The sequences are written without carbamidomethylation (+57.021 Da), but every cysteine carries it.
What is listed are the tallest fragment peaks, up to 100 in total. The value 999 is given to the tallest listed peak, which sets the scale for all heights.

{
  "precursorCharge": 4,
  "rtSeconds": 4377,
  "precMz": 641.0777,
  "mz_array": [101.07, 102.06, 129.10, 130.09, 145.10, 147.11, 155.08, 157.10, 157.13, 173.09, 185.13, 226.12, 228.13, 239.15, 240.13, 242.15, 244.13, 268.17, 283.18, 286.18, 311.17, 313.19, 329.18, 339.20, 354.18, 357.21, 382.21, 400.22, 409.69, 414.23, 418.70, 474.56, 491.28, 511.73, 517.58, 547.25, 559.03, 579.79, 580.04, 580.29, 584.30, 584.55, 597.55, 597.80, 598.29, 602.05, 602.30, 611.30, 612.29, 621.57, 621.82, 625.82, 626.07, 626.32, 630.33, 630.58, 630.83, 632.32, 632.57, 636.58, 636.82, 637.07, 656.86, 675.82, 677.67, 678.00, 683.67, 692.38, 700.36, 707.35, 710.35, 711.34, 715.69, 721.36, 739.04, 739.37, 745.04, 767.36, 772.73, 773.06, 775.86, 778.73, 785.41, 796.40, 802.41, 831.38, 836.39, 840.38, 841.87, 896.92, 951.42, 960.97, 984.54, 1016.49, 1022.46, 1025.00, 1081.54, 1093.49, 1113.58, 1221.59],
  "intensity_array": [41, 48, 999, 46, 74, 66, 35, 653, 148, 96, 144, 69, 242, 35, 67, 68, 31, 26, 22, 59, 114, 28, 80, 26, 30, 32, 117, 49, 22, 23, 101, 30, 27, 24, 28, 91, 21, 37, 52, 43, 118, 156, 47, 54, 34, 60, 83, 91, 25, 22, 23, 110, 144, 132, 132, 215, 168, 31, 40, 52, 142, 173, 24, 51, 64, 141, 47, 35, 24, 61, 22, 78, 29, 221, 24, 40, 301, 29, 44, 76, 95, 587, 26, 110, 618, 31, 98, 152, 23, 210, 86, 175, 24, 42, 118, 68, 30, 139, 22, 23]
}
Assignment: (+43.01)-LATALQKLEEAEKAADESERGMK
ID confidence: 99%
Alternatives: n/a
Modifications: carbamylation on the N-terminus
Elemental formula: C106H181N31O40S
Theoretical neutral mass: 2560.2803 Da
Intensity explained: 78%
Measured neutral mass: 2560.282 Da
Order taken from the database: S18-E19, R20-M22
Annotated peaks: {"imm Q": 101.07, "imm E": 102.06, "a1": 129.10, "y1-17": 130.09, "internal AT-28": 145.10, "y1": 147.11, "internal AT-18": 155.08, "b1": 157.10, "internal AL-28": 157.13, "internal AT": 173.09, "internal AL": 185.13, "internal ATA-18": 226.12, "b2": 228.13, "internal LQ": 242.15, "internal ATA": 244.13, "internal TAL-18": 268.17, "internal TAL": 286.18, "b3-18": 311.17, "internal ALQ": 313.19, "b3": 329.18, "y6^2": 354.18, "internal ATAL": 357.21, "b4-18": 382.21, "b4": 400.22, "y7-18^2": 409.69, "internal TALQ": 414.23, "y7^2": 418.70, "y13^3": 474.56, "y4": 491.28, "y9^2": 511.73, "y14^3": 517.58, "y10^2": 547.25, "y20^4": 559.03, "y21^4": 584.30, "y21^4 13C": 584.55, "y16^3": 598.29, "y22^4": 602.05, "y5-18": 602.30, "y11^2": 611.30, "precursor-18^4": 636.58, "precursor-17^4": 636.82, "precursor-17^4 13C": 637.07, "y12^2": 675.82, "y18^3": 683.67, "y6": 707.35, "y13^2": 711.34, "y19^3": 721.36, "y20^3": 745.04, "y14^2": 775.86, "y21^3": 778.73, "y22^3": 802.41, "y15-18^2": 831.38, "y7": 836.39, "y15^2": 840.38, "y16^2": 896.92, "y8": 951.42, "y17^2": 960.97, "y18-17^2": 1016.49, "y9": 1022.46, "y18^2": 1025.00, "y19^2": 1081.54, "y10": 1093.49, "y11": 1221.59}

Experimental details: The sample was sourced from Homo sapiens. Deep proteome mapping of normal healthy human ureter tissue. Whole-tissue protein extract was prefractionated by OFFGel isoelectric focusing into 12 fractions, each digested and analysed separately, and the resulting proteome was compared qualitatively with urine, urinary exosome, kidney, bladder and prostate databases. Tissue homogenised in OFFGel buffer (urea, thiourea, DTT); 2 mg protein OFFGel fractionated (pH 3-10, 12 fractions); acetone precipitation, reduction, alkylation, trypsin digestion, stage-tip cleanup; 120 min acetonitrile gradient on Q Exactive, DDA. Protease used: trypsin. Fragmentation was done with HCD.